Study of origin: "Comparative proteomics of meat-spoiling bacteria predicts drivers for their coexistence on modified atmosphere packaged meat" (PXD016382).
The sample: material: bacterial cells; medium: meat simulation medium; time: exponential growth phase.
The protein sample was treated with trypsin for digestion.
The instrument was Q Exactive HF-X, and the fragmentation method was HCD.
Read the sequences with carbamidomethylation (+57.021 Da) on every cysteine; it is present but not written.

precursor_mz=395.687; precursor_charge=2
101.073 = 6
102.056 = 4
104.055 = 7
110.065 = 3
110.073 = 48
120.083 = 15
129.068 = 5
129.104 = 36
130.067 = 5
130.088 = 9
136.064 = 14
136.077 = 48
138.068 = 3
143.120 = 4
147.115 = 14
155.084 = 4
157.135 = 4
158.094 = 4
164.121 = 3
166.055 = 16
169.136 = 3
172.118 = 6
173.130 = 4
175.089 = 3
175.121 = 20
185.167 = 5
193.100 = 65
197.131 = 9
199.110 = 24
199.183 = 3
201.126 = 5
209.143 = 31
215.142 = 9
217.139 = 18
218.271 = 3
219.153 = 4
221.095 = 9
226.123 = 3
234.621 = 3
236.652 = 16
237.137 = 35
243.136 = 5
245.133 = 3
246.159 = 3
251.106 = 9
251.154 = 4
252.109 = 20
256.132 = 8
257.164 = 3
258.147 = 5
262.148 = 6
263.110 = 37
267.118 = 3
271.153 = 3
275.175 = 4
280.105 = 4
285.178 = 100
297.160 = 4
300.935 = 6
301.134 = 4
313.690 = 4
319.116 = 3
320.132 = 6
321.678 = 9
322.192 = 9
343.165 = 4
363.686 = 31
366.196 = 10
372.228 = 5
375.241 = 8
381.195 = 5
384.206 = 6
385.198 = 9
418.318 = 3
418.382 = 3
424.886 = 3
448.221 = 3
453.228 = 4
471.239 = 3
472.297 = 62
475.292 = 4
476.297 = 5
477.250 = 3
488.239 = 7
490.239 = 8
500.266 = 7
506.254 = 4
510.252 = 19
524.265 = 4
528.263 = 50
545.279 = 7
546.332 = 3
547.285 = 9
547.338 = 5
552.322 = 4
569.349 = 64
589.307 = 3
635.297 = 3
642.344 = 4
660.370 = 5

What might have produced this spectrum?
HVFSGPM[+15.9949]
Estimated probability: 99%

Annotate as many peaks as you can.
mz,ion
166.055,y1
263.110,y2
320.132,y3
237.137,b2
384.206,b3
471.239,b4
528.263,b5
102.056,y1-CH4SO
199.110,y2-CH4SO
256.132,y3-CH4SO
343.165,y4-CH4SO
589.307,y6-CH4SO
635.297,y6-H2O
366.196,b3-H2O
453.228,b4-H2O
510.252,b5-H2O
209.143,a2
500.266,a5
363.686,precursor-CH4SO++
104.055,imm. M
110.073,imm. H
120.083,imm. F